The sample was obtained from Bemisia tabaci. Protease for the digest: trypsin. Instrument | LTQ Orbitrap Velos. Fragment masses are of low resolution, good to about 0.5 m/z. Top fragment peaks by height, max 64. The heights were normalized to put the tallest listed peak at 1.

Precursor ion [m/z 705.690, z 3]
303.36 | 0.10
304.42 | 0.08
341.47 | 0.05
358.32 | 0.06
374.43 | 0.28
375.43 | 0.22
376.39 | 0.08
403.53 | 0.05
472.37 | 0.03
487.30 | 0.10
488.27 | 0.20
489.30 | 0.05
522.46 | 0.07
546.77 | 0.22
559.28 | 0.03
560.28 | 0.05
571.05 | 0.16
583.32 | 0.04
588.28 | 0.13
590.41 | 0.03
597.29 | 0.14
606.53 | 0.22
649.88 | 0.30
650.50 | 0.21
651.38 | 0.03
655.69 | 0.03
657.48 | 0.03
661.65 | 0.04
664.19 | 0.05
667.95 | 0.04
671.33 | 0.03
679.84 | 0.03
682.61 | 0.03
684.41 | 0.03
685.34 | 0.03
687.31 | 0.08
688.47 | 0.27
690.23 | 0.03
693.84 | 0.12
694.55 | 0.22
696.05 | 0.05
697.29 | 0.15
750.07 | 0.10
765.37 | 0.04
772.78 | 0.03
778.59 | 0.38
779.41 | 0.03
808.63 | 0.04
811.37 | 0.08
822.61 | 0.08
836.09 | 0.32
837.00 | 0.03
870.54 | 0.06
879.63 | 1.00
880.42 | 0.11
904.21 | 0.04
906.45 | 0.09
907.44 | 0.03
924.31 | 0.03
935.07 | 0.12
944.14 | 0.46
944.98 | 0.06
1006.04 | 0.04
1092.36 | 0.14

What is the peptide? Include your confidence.
#1 NNESDGSISAPHPTGIILHR (very high)

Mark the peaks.
879.63 (y17++), 944.14 (y18++), 778.59 (y15++), 836.09 (y16++), 649.88 (y12++), 606.53 (y11++), 488.27 (b10++), 571.05 (y10++), 935.07 (y18-H2O++), 750.07 (y14++), 906.45 (y8), 687.31 (b7-NH3), 358.32 (b3), 560.28 (b5), 907.44 (y8 isotope)

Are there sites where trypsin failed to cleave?
No, none.

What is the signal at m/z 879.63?
The peak at m/z 879.63 comes from y17++, that is, the last 17 residues (SDGSISAPHPTGIILHR), charge 2+.

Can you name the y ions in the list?
y8, y10, y11, y12, y14, y15, y16, y17 and y18.